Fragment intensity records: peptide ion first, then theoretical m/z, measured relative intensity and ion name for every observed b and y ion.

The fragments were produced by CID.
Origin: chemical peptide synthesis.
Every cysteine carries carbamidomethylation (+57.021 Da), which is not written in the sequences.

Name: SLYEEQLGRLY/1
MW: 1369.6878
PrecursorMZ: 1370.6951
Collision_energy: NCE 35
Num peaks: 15
451.2664 16 y3
493.2293 20 b4
508.2878 43 y4
621.3719 65 y5
622.2719 34 b5
749.4304 390 y6
750.3304 78 b6
863.4146 96 b7
878.4730 636 y7
920.4360 34 b8
1007.5156 55 y8
1076.5371 999 b9
1170.5790 103 y9
1189.6212 318 b10
1283.6631 41 y10

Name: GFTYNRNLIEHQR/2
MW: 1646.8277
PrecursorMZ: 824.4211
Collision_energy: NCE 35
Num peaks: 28
303.1775 61 y2
306.1448 38 b3
370.1797 9 b6 2+
427.2012 7 b7 2+
440.2365 576 y3
455.2487 3 y7 2+
469.2082 17 b4
540.2853 13 b9 2+
569.2791 284 y4
583.2511 44 b5
590.3207 93 y9 2+
671.8524 36 y10 2+
673.3360 183 b11 2+
682.3631 271 y5
722.3762 50 y11 2+
737.3653 312 b12 2+
739.3522 181 b6
795.4471 242 y6
853.3951 121 b7
909.4901 344 y7
966.4792 97 b8
1065.5912 14 y8
1079.5632 280 b9
1179.6342 6 y9
1208.6058 999 b10
1342.6975 5 y10
1345.6648 213 b11
1473.7234 275 b12

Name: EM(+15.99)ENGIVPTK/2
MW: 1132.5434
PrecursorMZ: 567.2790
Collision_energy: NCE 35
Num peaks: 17
248.1605 41 y2
277.0853 10 b2
279.1865 13 y5 2+
345.2133 24 y3
429.2400 16 y8 2+
444.2816 69 y4
502.7577 68 y9 2+
520.1708 999 b4
577.1923 12 b5
614.3872 498 y6
690.2763 165 b6
728.4301 215 y7
789.3447 47 b7
857.4727 16 y8
886.3975 12 b8
987.4452 202 b9
1004.5081 23 y9

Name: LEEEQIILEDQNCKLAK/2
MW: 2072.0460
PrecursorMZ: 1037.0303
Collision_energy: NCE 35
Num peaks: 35
331.2340 37 y3
372.1765 65 b3
459.3289 29 y4
501.2191 80 b4
553.2690 10 y9 2+
619.3596 56 y5
629.2777 149 b5
666.3530 17 y11 2+
722.8951 22 y12 2+
733.4025 110 y6
742.3618 340 b6
786.9243 118 y13 2+
851.4456 174 y14 2+
855.4458 358 b7
861.4611 386 y7
871.9169 50 b14 2+
915.9669 315 y15 2+
963.9775 49 b16 2+
968.5299 171 b8
976.4880 539 y8
1097.5725 145 b9
1105.5306 650 y9
1212.5994 109 b10
1218.6147 999 y10
1331.6987 809 y11
1340.6580 25 b11
1444.7828 199 y12
1454.7009 21 b12
1572.8414 39 y13
1614.7316 22 b13
1701.8840 8 y14
1742.8265 26 b14
1830.9266 5 y15
1855.9106 66 b15
1926.9478 22 b16

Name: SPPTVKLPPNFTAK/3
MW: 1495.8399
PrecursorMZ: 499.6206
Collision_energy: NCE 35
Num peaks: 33
147.1128 3 y1
160.1024 1 y3 2+
185.0921 69 b2
218.1499 1 y2
282.1448 14 b3
290.6581 4 y5 2+
319.1976 4 y3
339.1845 9 y6 2+
362.2236 15 b7 2+
383.1925 24 b4
387.7109 81 y7 2+
410.7500 19 b8 2+
444.2529 19 y8 2+
459.2764 7 b9 2+
466.2660 28 y4
482.2609 143 b5
508.3004 12 y9 2+
516.2979 7 b10 2+
557.8346 18 y10 2+
580.3090 9 y5
608.3585 65 y11 2+
610.3559 41 b6
640.3559 24 b12 2+
656.8848 999 y12 2+
675.8745 19 b13 2+
677.3617 35 y6
705.4112 23 y13 2+
723.4399 23 b7
774.4145 42 y7
820.4927 1 b8
887.4985 6 y8
1015.5935 1 y9
1031.5884 1 b10

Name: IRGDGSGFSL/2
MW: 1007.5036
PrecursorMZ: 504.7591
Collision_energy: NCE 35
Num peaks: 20
219.1339 466 y2
270.1924 33 b2
322.1616 7 b7 2+
327.2139 12 b3
366.2024 66 y3
395.6957 84 b8 2+
423.2238 14 y4
439.2118 465 b9 2+
442.2408 35 b4
448.2170 33 y9 2+
499.2623 24 b5
510.2558 3 y5
567.2773 25 y6
586.2944 60 b6
643.3158 110 b7
682.3043 13 y7
739.3257 58 y8
790.3842 999 b8
877.4163 205 b9
895.4268 15 y9

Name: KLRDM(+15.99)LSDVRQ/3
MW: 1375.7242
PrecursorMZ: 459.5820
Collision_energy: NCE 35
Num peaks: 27
147.0764 24 y1
152.0924 2 y2 2+
199.6473 4 b3 2+
201.6266 8 y3 2+
242.1863 5 b2
259.1401 4 y4 2+
302.6561 2 y5 2+
303.1775 63 y2
330.6785 14 b5 2+
398.2874 2 b3
402.2459 999 y3
432.7158 792 y7 2+
513.3143 156 b4
517.2729 242 y4
537.7842 22 b9 2+
568.2798 110 y9 2+
604.3049 315 y5
615.8348 138 b10 2+
624.8219 599 y10 2+
660.3497 7 b5
717.3890 46 y6
773.4338 5 b6
860.4658 1 b7
864.4244 45 y7
975.4928 4 b8
979.4513 4 y8
1074.5612 1 b9